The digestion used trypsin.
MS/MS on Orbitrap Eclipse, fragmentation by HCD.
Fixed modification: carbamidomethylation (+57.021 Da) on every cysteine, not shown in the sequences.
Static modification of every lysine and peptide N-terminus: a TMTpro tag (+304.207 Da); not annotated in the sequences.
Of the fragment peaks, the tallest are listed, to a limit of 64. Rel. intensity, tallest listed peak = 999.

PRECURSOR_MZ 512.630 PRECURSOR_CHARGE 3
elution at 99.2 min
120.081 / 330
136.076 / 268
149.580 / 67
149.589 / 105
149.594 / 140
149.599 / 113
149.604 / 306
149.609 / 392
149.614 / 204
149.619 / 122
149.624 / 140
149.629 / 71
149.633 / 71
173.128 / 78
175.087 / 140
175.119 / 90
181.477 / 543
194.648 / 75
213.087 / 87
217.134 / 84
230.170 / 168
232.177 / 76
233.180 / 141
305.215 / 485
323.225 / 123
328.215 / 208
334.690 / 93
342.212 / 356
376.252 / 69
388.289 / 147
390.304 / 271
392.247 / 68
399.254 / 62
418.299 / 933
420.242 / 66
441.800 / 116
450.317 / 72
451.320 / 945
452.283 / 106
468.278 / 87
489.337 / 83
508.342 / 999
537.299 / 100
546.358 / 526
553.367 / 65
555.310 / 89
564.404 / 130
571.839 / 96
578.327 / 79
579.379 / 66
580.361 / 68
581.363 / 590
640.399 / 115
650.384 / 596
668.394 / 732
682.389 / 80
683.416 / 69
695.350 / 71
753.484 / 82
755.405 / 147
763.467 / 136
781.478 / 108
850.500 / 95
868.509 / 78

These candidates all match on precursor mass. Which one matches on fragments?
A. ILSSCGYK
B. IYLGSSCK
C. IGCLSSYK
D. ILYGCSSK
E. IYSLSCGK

Answer E: IYSLSCGK.

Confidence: 0.99
Fragment assignments: {"136.076": "imm(Y)", "305.215": "cleaved tag", "334.690": "y_3++", "390.304": "a_1", "418.299": "b_1", "451.320": "y_1", "508.342": "y_2", "553.367": "a_2", "581.363": "b_2", "640.399": "a_3", "650.384": "b_3-H2O", "668.394": "b_3", "753.484": "a_4", "755.405": "y_4", "763.467": "b_4-H2O", "781.478": "b_4", "850.500": "b_5-H2O", "868.509": "b_5"}